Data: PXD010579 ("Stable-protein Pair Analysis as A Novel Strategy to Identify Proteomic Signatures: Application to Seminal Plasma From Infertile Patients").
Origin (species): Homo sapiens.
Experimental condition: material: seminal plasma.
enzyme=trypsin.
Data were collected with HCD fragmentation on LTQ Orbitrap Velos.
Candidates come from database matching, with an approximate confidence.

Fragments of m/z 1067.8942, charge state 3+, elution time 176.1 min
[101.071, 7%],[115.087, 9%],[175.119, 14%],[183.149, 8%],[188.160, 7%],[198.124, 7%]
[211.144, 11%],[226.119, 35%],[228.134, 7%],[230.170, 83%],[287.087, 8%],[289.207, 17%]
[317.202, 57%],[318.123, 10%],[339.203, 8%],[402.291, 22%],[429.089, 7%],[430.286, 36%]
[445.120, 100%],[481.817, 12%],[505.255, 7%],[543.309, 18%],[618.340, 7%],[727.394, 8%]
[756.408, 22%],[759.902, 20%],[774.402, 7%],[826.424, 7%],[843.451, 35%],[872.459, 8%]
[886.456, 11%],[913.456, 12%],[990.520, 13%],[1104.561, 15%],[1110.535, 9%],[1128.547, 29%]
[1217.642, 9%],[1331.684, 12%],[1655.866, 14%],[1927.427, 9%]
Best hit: (tmt)-SLPNDK(tmt)EGSC(cam)PQVNINFPQLGLC(cam)R, probability 99%
Modifications: a TMT 6/10/11-plex tag on the N-terminus, a TMT 6/10/11-plex tag on K6, carbamidomethylation on C10 and carbamidomethylation on C23
Formula: C132[13C]8H227N37[15N]2O42S2
Calculated mass: 3200.6476 Da
Mass error: +4.1 ppm
Share of listed intensity explained: 64%
Cleavages seen: 13 of 23
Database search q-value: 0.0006
Protein match: WAP four-disulfide core domain protein 2 (WFDC2, Q14508)
Species: Homo sapiens
Cleavage: one end was not made by the enzyme
Annotated peaks: y1 175.119, y4 505.255, y5 618.340, y7 843.451, y8 990.520, y9 1104.561, y10 1217.642, y11 1331.684, y14 1655.866, b1 317.202, b2 430.286, b5 756.408, b12++ 886.456, y2-NH3 318.123, y7-NH3 826.424, a1 289.207, a2 402.291, internal LP-CO 183.149, internal PQ-CO 198.124, internal LP 211.144, internal PQ 226.119, internal QV 228.134, internal PQL 339.203, imm(Q) 101.071, tag ion 230.170